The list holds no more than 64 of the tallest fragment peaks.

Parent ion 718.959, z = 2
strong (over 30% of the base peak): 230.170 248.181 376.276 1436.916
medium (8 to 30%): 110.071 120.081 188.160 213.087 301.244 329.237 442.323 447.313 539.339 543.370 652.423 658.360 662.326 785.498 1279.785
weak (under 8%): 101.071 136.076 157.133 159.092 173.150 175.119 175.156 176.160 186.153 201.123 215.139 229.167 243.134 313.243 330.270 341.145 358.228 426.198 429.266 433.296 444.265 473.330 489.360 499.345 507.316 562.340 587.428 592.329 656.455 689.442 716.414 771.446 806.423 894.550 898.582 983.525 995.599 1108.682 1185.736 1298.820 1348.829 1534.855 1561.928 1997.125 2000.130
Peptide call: [TMT6plex]-VLTLELYK[TMT6plex]
Confidence: near certain, 99%
Molecular formula: C63[13C]8H119N11[15N]2O17
Theoretical neutral mass: 1435.9056 Da
Share of listed intensity explained: 51%
Neutral mass: 1435.903 Da
Residues the ladder does not order: none
Matched peaks: y_1 at 376.276, y_2 at 539.339, y_3 at 652.423, y_5 at 894.550, y_6 at 995.599, y_7 at 1108.682, b_1 at 329.237, b_2 at 442.323, b_3 at 543.370, b_4 at 656.455, b_5 at 785.498, b_6 at 898.582, a_1 at 301.244, parent at 1436.916, immonium Y at 136.076, intact tag at 230.170

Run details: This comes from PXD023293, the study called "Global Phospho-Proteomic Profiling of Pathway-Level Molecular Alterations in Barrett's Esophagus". Species: Homo sapiens. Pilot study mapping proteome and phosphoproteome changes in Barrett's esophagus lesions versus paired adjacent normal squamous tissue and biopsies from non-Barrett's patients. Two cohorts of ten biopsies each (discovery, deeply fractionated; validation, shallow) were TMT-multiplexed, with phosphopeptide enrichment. Recorded for this sample: material: esophageal biopsy; multiplexed: Barrett's esophagus, paired adjacent normal and non-Barrett's control biopsies. Cleaved with trypsin. Instrument of acquisition: Q Exactive HF-X. Fragment m/z values are singly charged equivalents where a charge could be assigned, and as recorded otherwise.